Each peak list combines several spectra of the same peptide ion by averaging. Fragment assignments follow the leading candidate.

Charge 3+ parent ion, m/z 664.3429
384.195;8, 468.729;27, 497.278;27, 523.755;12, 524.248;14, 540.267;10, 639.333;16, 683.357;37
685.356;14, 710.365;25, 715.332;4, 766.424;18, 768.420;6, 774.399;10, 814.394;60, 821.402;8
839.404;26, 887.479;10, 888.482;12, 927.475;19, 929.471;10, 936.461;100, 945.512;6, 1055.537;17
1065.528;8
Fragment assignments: b3 = 384.195; y8++ = 468.729; b4 = 497.278; y9-H2O++ = 523.755; y9-NH3++ = 524.248; y4 = 540.267; y5 = 639.333; b5 = 683.357; y6 = 710.365; b6 = 814.394; y7-H2O = 821.402; y7 = 839.404; b7 = 927.475; y8 = 936.461; b8 = 1055.537
Assignment: HFVIWMLQPEAVMRPH
P(correct): 0.99
Modified residues: none
Formula: C93H139N25O20S2
Matched intensity: 81%
Bonds covered: 10 of 15

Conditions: The analysed material came from Zea mays. Spectra were acquired by CID fragmentation.